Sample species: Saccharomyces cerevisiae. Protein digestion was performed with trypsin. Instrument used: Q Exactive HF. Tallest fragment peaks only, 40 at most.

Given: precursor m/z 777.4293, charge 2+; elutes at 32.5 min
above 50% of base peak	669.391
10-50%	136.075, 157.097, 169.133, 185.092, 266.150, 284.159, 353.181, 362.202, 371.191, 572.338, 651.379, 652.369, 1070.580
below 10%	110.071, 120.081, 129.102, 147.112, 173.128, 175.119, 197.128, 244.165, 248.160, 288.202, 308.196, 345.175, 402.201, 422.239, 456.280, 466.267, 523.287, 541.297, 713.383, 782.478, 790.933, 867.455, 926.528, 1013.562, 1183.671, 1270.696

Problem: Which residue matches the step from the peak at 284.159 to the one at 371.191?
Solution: Gap 87.032: serine (S), residue mass 87.032.

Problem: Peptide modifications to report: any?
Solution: Nope.

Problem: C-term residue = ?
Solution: Residue: lysine (K).

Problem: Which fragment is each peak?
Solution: 147.112 [y1 +K], 248.160 [y2 +T], 362.202 [y3 +N], 572.338 [y5 +PI], 669.391 [y6 +P], 782.478 [y7 +L], 926.528 [y9 +GS], 1013.562 [y10 +S], 1070.580 [y11 +G], 1183.671 [y12 +L], 1270.696 [y13 +S], 185.092 [b2 +SP], 284.159 [b3 +V], 371.191 [b4 +S], 541.297 [b6 +LG], 129.102 [y1-H2O], 345.175 [y3-NH3], 651.379 [y6-H2O], 652.369 [y6-NH3], 266.150 [b3-H2O], 353.181 [b4-H2O], 466.267 [b5-H2O], 523.287 [b6-H2O], 867.455 [b10-H2O], 157.097 [a2], 169.133 [internal PV-CO], 197.128 [internal PV], 308.196 [internal LPP], 422.239 [internal PPIN]

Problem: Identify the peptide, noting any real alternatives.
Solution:
1) SPVSLGSGSLPPINTK (99%)